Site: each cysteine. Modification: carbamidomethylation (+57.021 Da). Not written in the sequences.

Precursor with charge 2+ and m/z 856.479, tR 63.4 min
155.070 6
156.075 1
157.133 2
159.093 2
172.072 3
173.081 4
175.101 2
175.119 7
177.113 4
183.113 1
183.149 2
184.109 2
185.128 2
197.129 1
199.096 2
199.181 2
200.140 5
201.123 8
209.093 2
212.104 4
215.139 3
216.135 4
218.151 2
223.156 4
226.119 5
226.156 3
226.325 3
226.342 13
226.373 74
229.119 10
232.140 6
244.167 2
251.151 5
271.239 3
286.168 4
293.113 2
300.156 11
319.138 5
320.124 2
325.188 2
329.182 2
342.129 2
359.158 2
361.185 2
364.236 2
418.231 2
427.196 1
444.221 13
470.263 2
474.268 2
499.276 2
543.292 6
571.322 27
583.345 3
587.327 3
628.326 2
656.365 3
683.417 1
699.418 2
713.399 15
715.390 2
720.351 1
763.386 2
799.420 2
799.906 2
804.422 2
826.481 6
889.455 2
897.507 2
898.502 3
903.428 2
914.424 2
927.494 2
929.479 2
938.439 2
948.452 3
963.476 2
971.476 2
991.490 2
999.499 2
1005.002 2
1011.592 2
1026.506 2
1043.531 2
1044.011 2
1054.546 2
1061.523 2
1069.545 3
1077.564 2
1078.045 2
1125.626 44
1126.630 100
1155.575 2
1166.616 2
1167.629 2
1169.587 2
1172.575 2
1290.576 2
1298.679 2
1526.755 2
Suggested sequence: N(+0.98)LKWIGLDLSNGKPR (highly likely)
Molecular formula: C77H126N22O22; Cleavages seen: 8 of 14; Precursor neutral mass: 1710.943 Da
What each peak is: imm(W) 159.093 | y1 175.119 | a2 201.123 | b2 229.119 | b4 543.292 | y5 571.322 | b11^2+ 628.326 | b5 656.365 | b6 713.399 | b7 826.481

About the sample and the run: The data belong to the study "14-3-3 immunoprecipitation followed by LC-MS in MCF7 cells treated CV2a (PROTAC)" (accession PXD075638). The sample was taken from Homo sapiens. The sample: strain: MCF7; material: cells; extract: pan-14-3-3 immunoprecipitation. Digestion of the proteins employed trypsin. Instrument and fragmentation method: Orbitrap Exploris 480, HCD.